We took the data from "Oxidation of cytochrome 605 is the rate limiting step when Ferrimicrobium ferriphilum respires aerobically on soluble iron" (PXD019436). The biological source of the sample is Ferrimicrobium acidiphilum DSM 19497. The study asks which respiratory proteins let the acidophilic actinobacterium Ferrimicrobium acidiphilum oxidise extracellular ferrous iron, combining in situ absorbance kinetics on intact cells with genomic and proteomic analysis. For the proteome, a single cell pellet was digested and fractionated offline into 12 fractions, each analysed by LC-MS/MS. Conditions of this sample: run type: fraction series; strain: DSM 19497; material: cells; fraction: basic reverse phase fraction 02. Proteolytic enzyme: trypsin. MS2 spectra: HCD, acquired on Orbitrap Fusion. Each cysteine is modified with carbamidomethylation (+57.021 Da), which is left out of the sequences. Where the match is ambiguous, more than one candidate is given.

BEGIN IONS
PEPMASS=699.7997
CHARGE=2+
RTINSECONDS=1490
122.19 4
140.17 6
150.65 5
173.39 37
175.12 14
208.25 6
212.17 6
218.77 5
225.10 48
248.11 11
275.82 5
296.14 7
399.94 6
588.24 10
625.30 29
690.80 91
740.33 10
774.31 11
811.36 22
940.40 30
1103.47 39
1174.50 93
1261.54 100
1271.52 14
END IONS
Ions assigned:
m/z 175.12: y_1
m/z 225.10: b_2
m/z 296.14: b_3
m/z 588.24: b_5
m/z 625.30: y_5
m/z 690.80: precursor-18^2
m/z 740.33: y_6
m/z 774.31: b_7
m/z 811.36: y_7
m/z 940.40: y_8
m/z 1103.47: y_9
m/z 1174.50: y_10
m/z 1261.54: y_11
Rank 1: HSAYEADTSFDR
Posterior probability: 99%
PTMs: none | Theoretical neutral mass: 1397.5848 Da | Share of listed intensity explained: 83% | Bonds covered: 8 of 11 | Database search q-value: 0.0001 | Organism: Ferrimicrobium acidiphilum